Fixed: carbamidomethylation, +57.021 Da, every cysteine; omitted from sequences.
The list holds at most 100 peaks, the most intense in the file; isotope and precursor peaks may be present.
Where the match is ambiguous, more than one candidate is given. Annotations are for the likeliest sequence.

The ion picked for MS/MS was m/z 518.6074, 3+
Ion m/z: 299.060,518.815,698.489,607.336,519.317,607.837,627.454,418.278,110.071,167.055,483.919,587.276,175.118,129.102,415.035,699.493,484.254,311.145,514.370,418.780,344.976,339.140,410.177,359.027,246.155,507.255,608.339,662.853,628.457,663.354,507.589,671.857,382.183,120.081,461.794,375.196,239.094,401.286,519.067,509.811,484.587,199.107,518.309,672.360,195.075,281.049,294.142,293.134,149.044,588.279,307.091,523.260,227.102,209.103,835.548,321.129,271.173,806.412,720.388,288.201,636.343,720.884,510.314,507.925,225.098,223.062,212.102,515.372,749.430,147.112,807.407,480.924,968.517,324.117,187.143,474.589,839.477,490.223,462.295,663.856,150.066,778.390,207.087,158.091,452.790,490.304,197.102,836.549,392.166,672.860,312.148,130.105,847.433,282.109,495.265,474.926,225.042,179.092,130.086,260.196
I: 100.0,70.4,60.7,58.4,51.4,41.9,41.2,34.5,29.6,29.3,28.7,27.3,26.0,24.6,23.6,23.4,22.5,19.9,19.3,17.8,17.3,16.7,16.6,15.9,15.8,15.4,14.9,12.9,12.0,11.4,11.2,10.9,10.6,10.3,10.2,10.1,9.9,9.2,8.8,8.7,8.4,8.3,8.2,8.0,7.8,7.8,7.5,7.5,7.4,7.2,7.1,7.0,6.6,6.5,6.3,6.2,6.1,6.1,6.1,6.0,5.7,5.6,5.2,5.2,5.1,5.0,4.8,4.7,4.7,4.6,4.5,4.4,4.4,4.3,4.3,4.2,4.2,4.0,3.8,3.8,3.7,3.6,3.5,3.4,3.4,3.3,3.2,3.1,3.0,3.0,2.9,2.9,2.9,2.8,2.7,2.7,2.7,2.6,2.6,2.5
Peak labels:
F immonium 120.081
y1-NH3+ 158.091
y1+ 175.118
b2-NH3+ 195.075
b2+ 212.102
y2+ 246.155
y5++ 294.142
b3-NH3+ 324.117
y3+ 375.196
y4+ 490.223
y5+ 587.276
y5+ M+1 588.279
y10++ 607.336
y10++ M+1 607.837
y10++ M+2 608.339
y11-H2O++ 662.853
y11-H2O++ M+1 663.354
y11-H2O++ M+2 663.856
y11++ 671.857
y11++ M+1 672.360
y11++ M+2 672.860
y12++ 720.388
y12++ M+1 720.884
y7+ 847.433
Assignment: NPEPLRFLPDEAR
Confidence in the match: secure
Modifications: none; Chemical formula: C69H108N20O21; Precursor mass error: +0.4 ppm

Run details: The study covers Homo sapiens and Mus musculus. The proteins underwent trypsin digestion. Source instrument: Q Exactive.